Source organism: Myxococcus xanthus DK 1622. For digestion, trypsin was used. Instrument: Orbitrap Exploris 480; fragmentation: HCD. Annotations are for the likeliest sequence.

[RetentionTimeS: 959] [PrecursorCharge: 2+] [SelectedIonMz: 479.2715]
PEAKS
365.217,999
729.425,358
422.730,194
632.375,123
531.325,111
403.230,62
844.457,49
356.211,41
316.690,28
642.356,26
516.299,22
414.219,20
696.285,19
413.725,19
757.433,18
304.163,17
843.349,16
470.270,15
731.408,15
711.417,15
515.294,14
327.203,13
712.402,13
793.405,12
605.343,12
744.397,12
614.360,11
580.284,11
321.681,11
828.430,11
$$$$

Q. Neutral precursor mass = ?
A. The neutral mass is 956.528 Da, from (m/z − 1.00728) × 2.

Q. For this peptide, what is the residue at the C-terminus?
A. R, that is, arginine.

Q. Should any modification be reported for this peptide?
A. No.

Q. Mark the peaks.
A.
  304.163 y2
  403.230 y3
  531.325 y4
  632.375 y5
  316.690 y5++
  729.425 y6
  365.217 y6++
  844.457 y7
  422.730 y7++
  614.360 y5-H2O
  711.417 y6-H2O
  712.402 y6-NH3
  356.211 y6-H2O++
  413.725 y7-H2O++
  414.219 y7-NH3++
  470.270 parent-H2O++
  327.203 internal PTK

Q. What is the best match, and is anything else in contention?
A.
1. IDPTKVER (0.99)

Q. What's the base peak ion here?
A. That's y6++ at m/z 365.217, in other words the last 6 residues (PTKVER), charge 2+.

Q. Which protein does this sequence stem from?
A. Chaperonin GroEL 1 (groEL1, Q1D3Y5), residues 493 to 500.

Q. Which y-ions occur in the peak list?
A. y2, y3, y4, y5, y6 and y7.

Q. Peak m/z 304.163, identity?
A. The peak at m/z 304.163 is y2: the last 2 residues (ER), charge 1+.